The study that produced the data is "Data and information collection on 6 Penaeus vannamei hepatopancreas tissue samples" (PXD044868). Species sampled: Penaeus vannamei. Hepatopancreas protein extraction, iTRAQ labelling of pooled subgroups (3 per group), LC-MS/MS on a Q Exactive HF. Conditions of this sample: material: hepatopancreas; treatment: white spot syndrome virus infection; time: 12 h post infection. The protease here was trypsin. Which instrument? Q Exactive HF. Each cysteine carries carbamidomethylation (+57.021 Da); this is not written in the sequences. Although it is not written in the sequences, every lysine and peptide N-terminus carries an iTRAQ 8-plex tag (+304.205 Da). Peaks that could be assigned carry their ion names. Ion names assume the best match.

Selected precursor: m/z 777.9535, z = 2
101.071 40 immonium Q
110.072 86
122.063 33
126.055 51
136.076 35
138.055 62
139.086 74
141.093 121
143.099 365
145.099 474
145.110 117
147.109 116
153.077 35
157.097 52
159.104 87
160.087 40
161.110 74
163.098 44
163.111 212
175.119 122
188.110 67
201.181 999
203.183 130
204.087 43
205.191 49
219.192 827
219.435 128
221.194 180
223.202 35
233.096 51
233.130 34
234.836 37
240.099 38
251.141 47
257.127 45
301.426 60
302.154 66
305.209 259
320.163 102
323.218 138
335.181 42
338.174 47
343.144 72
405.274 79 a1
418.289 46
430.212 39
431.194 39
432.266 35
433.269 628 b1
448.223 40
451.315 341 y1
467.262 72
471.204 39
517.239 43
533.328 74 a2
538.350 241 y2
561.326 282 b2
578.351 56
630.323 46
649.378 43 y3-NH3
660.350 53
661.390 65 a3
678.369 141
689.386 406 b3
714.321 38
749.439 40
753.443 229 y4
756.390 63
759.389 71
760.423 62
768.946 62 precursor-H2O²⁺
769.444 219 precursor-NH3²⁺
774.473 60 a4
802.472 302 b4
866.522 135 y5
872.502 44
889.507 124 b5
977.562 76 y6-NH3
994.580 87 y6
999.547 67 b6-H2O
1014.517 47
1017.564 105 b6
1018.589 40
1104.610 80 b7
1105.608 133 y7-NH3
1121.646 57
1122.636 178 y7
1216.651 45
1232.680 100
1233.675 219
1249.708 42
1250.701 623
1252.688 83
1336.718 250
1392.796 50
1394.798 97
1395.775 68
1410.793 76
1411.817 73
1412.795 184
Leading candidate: QQQLSQSK
Conf.: secure
Next best: none in contention
Calculated mass: 1553.8987 Da | Error: -4.0 ppm | Explained intensity: 32% | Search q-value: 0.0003 | Precursor neutral mass: 1553.892 Da | Order not shown by the fragments: none